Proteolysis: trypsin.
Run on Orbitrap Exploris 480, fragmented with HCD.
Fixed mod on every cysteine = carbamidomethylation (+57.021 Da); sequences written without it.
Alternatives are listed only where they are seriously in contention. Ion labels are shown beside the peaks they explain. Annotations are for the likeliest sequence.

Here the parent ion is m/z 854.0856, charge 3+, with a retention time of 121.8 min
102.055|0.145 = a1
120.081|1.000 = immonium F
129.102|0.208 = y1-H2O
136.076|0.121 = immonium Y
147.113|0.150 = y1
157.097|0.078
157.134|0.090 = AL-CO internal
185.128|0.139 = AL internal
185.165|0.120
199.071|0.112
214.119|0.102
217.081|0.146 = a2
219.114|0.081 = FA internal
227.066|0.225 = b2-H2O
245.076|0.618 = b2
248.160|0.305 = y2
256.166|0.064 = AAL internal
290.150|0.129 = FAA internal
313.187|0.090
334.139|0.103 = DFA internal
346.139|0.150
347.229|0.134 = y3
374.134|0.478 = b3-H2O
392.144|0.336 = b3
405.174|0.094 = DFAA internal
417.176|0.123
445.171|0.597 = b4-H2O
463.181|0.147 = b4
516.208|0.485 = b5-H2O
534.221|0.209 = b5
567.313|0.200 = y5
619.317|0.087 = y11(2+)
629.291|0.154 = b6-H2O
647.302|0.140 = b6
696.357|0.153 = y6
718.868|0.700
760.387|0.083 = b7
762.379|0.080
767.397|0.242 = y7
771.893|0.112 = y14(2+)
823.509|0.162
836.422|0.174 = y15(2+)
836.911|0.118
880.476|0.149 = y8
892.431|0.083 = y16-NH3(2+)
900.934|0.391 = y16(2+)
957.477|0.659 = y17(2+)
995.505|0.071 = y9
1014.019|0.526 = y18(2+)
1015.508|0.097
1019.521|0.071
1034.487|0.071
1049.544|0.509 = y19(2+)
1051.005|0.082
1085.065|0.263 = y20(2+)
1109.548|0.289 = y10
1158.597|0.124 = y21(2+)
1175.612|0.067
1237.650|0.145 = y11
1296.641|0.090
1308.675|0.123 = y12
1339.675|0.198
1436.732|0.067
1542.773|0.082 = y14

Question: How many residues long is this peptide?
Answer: Number of residues: 23.

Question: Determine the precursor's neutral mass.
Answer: From (m/z − 1.00728) × 3 we get 2559.235 Da.

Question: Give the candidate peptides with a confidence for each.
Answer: EDFAALLEESFAKNDLAEGYVTK
Probability correct: 0.99
Lower-ranked matches: none

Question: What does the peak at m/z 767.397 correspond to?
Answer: It is y7 at m/z 767.397: the last 7 residues (AEGYVTK), charge 1+.